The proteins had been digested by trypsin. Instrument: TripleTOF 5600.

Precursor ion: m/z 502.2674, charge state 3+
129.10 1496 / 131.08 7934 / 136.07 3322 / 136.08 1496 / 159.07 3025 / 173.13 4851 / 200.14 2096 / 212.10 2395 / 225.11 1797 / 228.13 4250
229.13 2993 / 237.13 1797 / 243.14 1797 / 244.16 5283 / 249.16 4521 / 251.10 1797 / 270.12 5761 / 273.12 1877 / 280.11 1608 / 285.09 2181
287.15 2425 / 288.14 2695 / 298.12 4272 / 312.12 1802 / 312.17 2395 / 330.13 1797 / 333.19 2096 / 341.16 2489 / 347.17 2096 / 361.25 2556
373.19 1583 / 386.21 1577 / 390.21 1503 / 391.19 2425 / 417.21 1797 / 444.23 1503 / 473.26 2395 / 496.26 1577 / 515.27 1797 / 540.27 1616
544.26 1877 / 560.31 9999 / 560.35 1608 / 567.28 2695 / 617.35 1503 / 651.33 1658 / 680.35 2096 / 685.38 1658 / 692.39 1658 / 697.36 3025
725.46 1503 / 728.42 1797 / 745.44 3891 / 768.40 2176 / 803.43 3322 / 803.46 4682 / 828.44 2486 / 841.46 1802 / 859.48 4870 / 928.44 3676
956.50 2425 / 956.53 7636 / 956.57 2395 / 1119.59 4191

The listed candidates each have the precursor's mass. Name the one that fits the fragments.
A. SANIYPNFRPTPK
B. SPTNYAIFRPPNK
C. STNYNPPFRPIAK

A: SANIYPNFRPTPK. b and y ions matched: 9 for A, 1 for B and 0 for C.

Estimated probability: 0.99
What each peak is: y1-H2O 129.10 | b2 159.07 | y2 244.16 | b3 273.12 | b4 386.21 | precursor-H2O+++ 496.26 | int. PNFR 515.27 | y9++ 560.31 | y6-NH3 728.42 | y6 745.44 | y7-H2O 841.46 | y7 859.48 | y8 956.53 | y9 1119.59